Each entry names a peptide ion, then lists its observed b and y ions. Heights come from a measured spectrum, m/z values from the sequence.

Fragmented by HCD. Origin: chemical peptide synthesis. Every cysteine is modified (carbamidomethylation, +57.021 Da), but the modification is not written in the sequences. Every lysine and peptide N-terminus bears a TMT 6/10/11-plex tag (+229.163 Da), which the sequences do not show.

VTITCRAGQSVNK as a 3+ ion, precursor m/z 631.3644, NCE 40
1563.847	10.0 y12
932.536	32.0 y7
861.499	35.0 y6
804.449	23.0 b5
782.427	63.0 y12^2
758.909	10.0 b12^2
731.904	14.0 y11^2
701.887	9.0 b11^2
676.419	50.0 y4
675.362	16.0 y10^2
652.353	9.0 b10^2
644.418	38.0 b4
589.387	29.0 y3
544.808	6.0 b8^2
543.370	52.0 b3
490.319	73.0 y2
480.779	6.0 b6^2
430.286	39.0 b2
376.276	100.0 y1
329.239	53.0 b1

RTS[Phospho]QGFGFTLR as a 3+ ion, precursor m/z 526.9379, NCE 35
925.489	19.0 y8
797.430	36.0 y7
740.409	25.0 y6
595.781	11.0 b8^2
593.341	97.0 y5
536.319	24.0 y4
522.247	20.0 b7^2
493.737	10.0 b6^2
487.319	6.0 b2
420.202	13.0 b5^2
389.251	25.0 y3
386.271	4.0 b1
370.708	4.0 y6^2
327.662	12.0 b3^2
288.203	11.0 y2
268.663	4.0 y4^2
244.163	11.0 b2^2
193.639	13.0 b1^2
175.119	100.0 y1

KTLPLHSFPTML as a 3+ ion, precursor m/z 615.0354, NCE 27
1042.539	1.5 y9
1011.697	3.1 b5
856.502	4.6 b11^2
801.560	4.6 b3
790.982	15.4 b10^2
691.932	100.0 b8^2
618.397	93.8 b7^2
608.311	9.2 y5
574.881	64.6 b6^2
506.352	23.1 b5^2
461.243	87.7 y4
401.284	13.8 b3^2
364.190	3.1 y3
294.218	3.1 b1^2
263.142	24.6 y2
132.102	6.2 y1

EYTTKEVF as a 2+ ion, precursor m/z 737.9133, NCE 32
1116.614	25.0 y7
953.551	21.0 y6
852.503	22.0 y5
751.455	7.0 y4
724.371	10.0 b4
655.374	69.0 b7^2
623.324	12.0 b3
605.840	100.0 b6^2
541.318	15.0 b5^2
522.276	18.0 b2
359.213	30.0 b1

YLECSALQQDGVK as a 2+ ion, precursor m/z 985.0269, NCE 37
1593.778	5.0 b12
1576.820	8.0 y12
1494.710	7.0 b11
1463.736	8.0 y11
1437.688	24.0 b10
1334.694	12.0 y10
1322.661	6.0 b9
1194.603	16.0 b8
1174.663	9.0 y9
1087.631	9.0 y8
1066.544	29.0 b7
1016.594	16.0 y7
953.460	43.0 b6
903.510	17.0 y6
882.423	25.0 b5
795.391	20.0 b4
775.451	19.0 y5
647.393	18.0 y4
635.360	34.0 b3
532.366	100.0 y3
506.318	30.0 b2
475.344	9.0 y2
393.234	52.0 b1
376.276	62.0 y1